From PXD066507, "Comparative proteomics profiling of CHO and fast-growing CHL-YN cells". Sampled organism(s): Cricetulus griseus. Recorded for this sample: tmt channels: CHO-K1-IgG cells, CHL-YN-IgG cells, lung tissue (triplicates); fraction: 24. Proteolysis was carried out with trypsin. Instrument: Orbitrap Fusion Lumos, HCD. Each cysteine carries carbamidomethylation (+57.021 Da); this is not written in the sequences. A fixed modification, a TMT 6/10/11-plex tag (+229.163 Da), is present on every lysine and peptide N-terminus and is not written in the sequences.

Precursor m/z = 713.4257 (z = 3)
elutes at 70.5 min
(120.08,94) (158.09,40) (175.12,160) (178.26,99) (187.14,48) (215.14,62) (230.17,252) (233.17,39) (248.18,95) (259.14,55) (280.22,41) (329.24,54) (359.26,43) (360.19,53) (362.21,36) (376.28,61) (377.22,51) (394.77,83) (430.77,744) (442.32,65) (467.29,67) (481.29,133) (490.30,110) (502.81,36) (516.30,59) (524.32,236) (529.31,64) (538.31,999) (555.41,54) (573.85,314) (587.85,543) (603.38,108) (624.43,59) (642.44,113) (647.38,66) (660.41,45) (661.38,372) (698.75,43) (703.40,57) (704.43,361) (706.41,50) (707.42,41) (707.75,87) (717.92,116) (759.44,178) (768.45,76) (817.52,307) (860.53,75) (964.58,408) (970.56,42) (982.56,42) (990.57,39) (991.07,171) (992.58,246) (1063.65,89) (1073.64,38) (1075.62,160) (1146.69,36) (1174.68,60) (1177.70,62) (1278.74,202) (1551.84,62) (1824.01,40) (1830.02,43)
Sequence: KGTDTNVFITILTTR [high, 99%]
Modifications: only the fixed ones
Formula: C90[13C]8H166N22[15N]2O28
Calculated mass: 2137.2512 Da
Precursor error: +1.9 ppm
Neutral mass: 2137.255 Da
What each peak is: 175.12 -> y1 | 377.22 -> y3 | 490.30 -> y4 | 603.38 -> y5 | 704.43 -> y6 | 817.52 -> y7 | 964.58 -> y8 | 1063.65 -> y9 | 1177.70 -> y10 | 1278.74 -> y11 | 1551.84 -> y14 | 860.53 -> b4 | 430.77 -> b4 2+ | 481.29 -> b5 2+ | 1075.62 -> b6 | 538.31 -> b6 2+ | 1174.68 -> b7 | 587.85 -> b7 2+ | 661.38 -> b8 2+ | 717.92 -> b9 2+ | 768.45 -> b10 2+ | 158.09 -> y1-NH3 | 259.14 -> y2-NH3 | 360.19 -> y3-NH3 | 529.31 -> b6-H2O 2+ | 759.44 -> b10-H2O 2+ | 1146.69 -> a7 | 707.42 -> parent-H2O 3+ | 707.75 -> parent-NH3 3+ | 187.14 -> int(IT-CO) | 215.14 -> int(IT) | 362.21 -> int(FIT) | 120.08 -> imm(F) | 230.17 -> whole tag